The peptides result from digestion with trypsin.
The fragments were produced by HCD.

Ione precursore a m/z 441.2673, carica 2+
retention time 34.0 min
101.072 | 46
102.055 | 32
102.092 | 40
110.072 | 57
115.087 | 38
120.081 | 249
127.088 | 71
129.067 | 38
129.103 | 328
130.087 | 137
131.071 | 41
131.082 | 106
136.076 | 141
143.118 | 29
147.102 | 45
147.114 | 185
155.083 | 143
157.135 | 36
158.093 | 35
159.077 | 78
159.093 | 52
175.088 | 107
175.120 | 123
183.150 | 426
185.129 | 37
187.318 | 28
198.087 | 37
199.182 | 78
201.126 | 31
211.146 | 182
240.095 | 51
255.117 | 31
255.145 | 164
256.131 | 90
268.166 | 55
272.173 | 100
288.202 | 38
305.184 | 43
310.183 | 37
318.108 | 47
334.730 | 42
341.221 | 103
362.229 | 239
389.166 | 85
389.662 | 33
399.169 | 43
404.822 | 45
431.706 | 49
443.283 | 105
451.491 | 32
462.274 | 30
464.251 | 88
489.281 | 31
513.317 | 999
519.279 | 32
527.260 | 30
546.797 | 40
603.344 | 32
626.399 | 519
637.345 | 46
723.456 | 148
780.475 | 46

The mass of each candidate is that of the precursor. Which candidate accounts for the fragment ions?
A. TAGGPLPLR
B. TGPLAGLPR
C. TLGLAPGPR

The peptide is TGPLAGLPR (B).

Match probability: 99%
Labelled peaks:
m/z 101.072: AG-CO internal
m/z 127.088: GP-CO internal
m/z 129.067: AG internal
m/z 131.082: a_2
m/z 155.083: GP internal
m/z 157.135: LA-CO internal
m/z 158.093: y_1-NH3
m/z 159.077: b_2
m/z 175.120: y_1
m/z 183.150: PL-CO internal
m/z 185.129: LA internal
m/z 211.146: PL internal
m/z 255.145: y_2-NH3
m/z 256.131: b_3
m/z 268.166: GPL internal
m/z 272.173: y_2
m/z 362.229: y_7^2
m/z 513.317: y_5
m/z 626.399: y_6
m/z 723.456: y_7
m/z 780.475: y_8